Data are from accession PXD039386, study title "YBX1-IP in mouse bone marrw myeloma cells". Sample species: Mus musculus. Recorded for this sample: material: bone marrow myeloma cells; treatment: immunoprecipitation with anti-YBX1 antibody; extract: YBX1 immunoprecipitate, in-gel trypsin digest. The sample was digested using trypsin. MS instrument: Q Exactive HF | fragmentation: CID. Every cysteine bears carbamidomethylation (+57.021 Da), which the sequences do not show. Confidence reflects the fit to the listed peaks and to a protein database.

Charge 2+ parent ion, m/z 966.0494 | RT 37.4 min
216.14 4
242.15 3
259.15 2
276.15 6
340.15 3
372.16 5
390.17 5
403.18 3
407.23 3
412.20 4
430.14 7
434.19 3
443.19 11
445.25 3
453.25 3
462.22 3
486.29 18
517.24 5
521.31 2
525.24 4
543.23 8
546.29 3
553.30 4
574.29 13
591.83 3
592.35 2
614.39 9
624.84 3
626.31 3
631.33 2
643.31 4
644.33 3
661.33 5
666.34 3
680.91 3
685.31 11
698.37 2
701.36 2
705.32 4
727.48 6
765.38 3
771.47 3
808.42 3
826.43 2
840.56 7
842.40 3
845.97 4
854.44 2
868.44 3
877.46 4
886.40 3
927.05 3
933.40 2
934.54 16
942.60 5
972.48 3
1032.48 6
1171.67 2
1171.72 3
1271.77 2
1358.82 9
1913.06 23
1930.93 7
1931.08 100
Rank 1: EIM(+15.99)ALSVTETLIKPLEK (prob. 99%)
Mods: oxidation on M3
Monoisotopic mass: 1930.0697 Da
Explained intensity: 48%
Bond coverage: 8 of 16
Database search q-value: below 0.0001
Protein: Rho GTPase-activating protein 10 (Arhgap10, Q6Y5D8)
Location: 102-118
Protein's organism: Mus musculus
Neutral mass: 1930.084 Da
Ions assigned: y2 = 276.15, b3-H2O = 372.16, b3 = 390.17, b4-H2O = 443.19, internal-IM(+15.99)AL = 445.25, y4 = 486.29, b5 = 574.29, y5 = 614.39, b6-H2O = 643.31, b6 = 661.33, y6 = 727.48, y14++ = 771.47, y7 = 840.56, b9-H2O = 972.48, p = 1931.08